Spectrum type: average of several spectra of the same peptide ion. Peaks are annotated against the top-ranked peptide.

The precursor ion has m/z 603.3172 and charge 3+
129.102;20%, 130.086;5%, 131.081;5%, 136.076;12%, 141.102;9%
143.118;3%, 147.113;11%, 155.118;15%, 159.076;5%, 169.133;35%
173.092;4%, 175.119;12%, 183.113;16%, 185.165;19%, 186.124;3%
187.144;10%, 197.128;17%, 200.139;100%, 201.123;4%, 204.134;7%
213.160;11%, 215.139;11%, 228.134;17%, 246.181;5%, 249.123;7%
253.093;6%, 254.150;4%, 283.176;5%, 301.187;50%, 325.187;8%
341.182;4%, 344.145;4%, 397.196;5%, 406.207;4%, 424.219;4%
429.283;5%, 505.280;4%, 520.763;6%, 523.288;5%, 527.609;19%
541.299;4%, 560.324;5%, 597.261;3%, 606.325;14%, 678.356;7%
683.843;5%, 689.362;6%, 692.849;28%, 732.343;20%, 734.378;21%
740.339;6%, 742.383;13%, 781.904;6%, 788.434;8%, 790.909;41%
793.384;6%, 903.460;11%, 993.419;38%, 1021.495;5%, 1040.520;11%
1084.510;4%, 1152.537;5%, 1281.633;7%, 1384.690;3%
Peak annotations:
147.11: y1
204.13: y2
301.19: y3
429.28: y4
560.32: y5
689.36: y6
788.43: y7
903.46: y8
1040.52: y9
520.76: y9++
1384.69: y13
692.85: y13++
742.38: y14++
790.91: y15++
527.61: y15+++
228.13: b2
325.19: b3
129.10: y1-H2O
130.09: y1-NH3
186.12: y2-H2O
283.18: y3-H2O
683.84: y13-H2O++
781.90: y15-H2O++
200.14: a2
169.13: int. PV-CO
183.11: int. TV-H2O
197.13: int. PV
201.12: int. TV
253.09: int. HN[+0.9840]
254.15: int. PVG
341.18: int. PVGS
344.15: int. N[+0.9840]VE
541.30: int. PVGSTV
Rank 1: NIPVGSTVHN[+0.9840]VEMKPGK
Posterior probability: 99%
Mods: deamidation on N10
Molecular formula: C78H130N22O25S
Calculated monoisotopic mass: 1806.9298 Da
Matched intensity: 63%
Bonds covered: 12 of 16
Residues whose order the peaks leave open: N1-I2, G5-V8

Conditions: The sample under study is from Escherichia coli. Dissociation method: HCD.